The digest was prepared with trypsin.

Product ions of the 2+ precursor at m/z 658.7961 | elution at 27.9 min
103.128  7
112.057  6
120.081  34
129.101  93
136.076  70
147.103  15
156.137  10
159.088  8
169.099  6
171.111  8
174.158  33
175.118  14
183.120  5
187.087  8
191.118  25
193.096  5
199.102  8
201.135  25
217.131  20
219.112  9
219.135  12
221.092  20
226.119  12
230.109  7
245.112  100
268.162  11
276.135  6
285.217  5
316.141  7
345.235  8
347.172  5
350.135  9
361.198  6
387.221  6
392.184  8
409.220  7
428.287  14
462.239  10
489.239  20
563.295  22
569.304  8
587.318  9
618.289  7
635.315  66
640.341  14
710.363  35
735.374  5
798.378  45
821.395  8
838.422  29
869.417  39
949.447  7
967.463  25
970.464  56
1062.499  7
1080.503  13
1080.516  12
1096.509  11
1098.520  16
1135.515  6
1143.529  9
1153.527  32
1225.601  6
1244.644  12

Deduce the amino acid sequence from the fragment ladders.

The precursor m/z of 658.7961 at charge 2+ translates to a neutral mass of 1315.578 Da.

y series, read from the C-terminus, beginning at water plus a proton (19.018):
y1 175.118: +156.100 = R
y2 361.198: +186.080 = W
y4 563.295: +202.097 = perhaps A + M, or C + V, or T + T (order unknown)
y5 710.363: +147.068 = F
y6 838.422: +128.059 = Q
y7 967.463: +129.041 = E
y8 1096.509: +129.046 = E
y9 1153.527: +57.018 = G
Final y -> MH+: 163.06 = Y

b series, read from the N-terminus, starting from a proton (1.007):
b2 221.092: +220.085 = perhaps G + Y (order unknown)
b3 350.135: +129.043 = E

These singly charged ions give only part of the sequence: YGEEQF[202.097]WR.

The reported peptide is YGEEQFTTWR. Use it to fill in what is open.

202.097 Da is TT, whose residues add up to 202.095.
The whole peptide comes to 1315.583 Da, against 1315.578 measured.

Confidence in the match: secure
Interpreted peaks: 136.076 is imm. Y, 710.363 is y5, 120.081 is imm. F, 1153.527 is y9, 838.422 is y6, 967.463 is y7, 563.295 is y4, 221.092 is b2, 175.118 is y1, 1096.509 is y8, 350.135 is b3, 821.395 is y6-NH3, 949.447 is y7-H2O, 1135.515 is y9-H2O, 361.198 is y2, 193.096 is a2, 347.172 is y5-NH3^2